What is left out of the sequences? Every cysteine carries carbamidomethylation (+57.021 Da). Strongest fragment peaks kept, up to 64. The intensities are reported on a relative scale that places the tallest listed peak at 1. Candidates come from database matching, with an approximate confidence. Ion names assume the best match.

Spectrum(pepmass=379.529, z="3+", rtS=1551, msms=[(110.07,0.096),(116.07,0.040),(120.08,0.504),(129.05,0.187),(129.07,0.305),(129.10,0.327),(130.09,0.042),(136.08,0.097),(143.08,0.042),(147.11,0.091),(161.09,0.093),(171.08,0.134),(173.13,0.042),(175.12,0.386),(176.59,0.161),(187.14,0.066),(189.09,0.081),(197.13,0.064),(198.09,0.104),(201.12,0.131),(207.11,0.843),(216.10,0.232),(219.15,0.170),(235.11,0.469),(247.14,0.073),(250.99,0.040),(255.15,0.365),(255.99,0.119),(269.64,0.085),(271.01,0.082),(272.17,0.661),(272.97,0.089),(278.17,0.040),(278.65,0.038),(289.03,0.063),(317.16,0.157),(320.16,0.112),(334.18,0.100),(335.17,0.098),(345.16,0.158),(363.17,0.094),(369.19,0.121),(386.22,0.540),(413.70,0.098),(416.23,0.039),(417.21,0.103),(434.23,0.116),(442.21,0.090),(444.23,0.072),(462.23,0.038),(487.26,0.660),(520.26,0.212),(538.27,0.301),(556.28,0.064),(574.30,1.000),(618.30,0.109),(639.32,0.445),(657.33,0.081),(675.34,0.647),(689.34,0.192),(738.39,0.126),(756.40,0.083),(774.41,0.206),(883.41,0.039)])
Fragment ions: 120.08 (imm(F)), 129.07 (b2), 161.09 (internal-TS-CO), 171.08 (internal-TS-H2O), 173.13 (internal-VT-CO), 175.12 (y1), 189.09 (internal-TS), 198.09 (b3-H2O), 201.12 (internal-VT), 207.11 (internal-SF-CO), 216.10 (b3), 219.15 (internal-FV-CO), 235.11 (internal-SF), 247.14 (internal-FV), 255.15 (y2-NH3), 272.17 (y2), 278.65 (y5-H2O++), 334.18 (internal-SFV), 335.17 (a4), 345.16 (b4-H2O), 363.17 (b4), 369.19 (y3-NH3), 386.22 (y3), 444.23 (b5-H2O), 462.23 (b5), 487.26 (y4), 556.28 (y5-H2O), 574.30 (y5), 657.33 (y6-H2O), 675.34 (y6), 756.40 (y7-H2O), 774.41 (y7)
Leading candidate: GASFVTSTNPR
Reliability: 99%
Modified residues: none | Molecular formula: C48H77N15O17 | Explained intensity: 69% | Protein's organism: Homo sapiens | Order not fixed by the main ion series: G1-A2

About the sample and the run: This sample is of Homo sapiens origin. Cleaved with trypsin. Fragmentation was done with HCD.